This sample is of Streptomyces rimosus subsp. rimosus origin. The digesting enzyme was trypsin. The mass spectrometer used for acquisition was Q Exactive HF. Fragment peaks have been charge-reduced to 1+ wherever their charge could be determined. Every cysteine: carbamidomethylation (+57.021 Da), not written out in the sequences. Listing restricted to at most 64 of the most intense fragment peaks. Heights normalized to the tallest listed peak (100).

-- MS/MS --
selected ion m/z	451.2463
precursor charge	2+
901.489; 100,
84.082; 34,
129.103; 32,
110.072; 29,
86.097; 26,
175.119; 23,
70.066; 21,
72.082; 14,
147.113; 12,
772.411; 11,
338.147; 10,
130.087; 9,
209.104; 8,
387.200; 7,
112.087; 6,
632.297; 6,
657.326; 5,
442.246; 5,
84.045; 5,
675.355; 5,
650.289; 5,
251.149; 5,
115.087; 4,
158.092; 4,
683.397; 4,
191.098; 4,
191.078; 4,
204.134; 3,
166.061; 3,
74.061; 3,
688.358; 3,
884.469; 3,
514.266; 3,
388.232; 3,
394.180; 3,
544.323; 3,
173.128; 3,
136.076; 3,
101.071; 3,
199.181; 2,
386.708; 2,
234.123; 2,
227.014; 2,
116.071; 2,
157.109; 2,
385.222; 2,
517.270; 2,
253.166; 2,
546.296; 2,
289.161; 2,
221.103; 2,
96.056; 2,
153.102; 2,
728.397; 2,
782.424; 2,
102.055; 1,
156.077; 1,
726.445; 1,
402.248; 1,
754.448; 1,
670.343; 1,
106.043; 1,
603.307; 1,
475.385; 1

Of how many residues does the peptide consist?
Its length is 8 residues.

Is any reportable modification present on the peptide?
The answer is no.

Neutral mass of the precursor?
Applying (m/z − 1.00728) × 2 yields 900.478 Da.

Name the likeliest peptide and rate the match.
1. IRDEVGGR, 99%

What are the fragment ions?
901.489: parent, 86.097: L/I immonium, 175.119: y1, 72.082: V immonium, 112.087: R-NH3 immonium, 632.297: y6, 442.246: parent-H2O²⁺, 84.045: E-H2O immonium, 158.092: y1-NH3, 514.266: b4, 388.232: y4, 157.109: y1-H2O, 385.222: b3, 517.270: y5, 253.166: b2-NH3, 289.161: y3, 102.055: E immonium, 670.343: b6

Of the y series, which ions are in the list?
y1, y3, y4, y5 and y6.